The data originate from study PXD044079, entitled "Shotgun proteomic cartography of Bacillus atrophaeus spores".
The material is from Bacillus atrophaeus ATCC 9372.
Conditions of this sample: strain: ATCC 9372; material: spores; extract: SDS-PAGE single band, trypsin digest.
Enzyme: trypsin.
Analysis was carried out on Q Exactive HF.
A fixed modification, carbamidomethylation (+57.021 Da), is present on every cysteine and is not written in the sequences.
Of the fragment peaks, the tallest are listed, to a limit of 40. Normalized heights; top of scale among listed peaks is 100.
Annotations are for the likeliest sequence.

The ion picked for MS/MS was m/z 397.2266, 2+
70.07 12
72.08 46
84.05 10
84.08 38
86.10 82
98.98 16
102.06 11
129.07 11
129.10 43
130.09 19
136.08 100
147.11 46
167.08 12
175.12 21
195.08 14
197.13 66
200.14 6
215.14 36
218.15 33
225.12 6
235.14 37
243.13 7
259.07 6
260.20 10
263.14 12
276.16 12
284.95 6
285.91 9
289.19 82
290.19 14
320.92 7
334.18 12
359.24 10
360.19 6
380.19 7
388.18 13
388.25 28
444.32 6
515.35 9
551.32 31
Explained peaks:
136.08,imm(Y)
86.10,imm(L/I)
289.19,y3
72.08,imm(V)
147.11,y1
129.10,y1-H2O
84.08,imm(K-NH3)
235.14,int YV-CO
215.14,a2
218.15,y2
551.32,y5
388.25,y4
130.09,y1-NH3
388.18,b3-H2O
276.16,y5^2+
263.14,int YV
334.18,int YVA
102.06,a1
84.05,imm(E-H2O)
243.13,b2
225.12,b2-H2O
200.14,y2-H2O
ID: EIYVAAK (good); else ELYVAAK (speculative)
These differ only by I and L, which have the same mass.
Modifications: none
Chemical formula: C37H60N8O11
Precursor mass error: +0.6 ppm
Explained intensity: 75%
Cleavages seen: 5 of 6
Order not fixed by the main ion series: E1-I2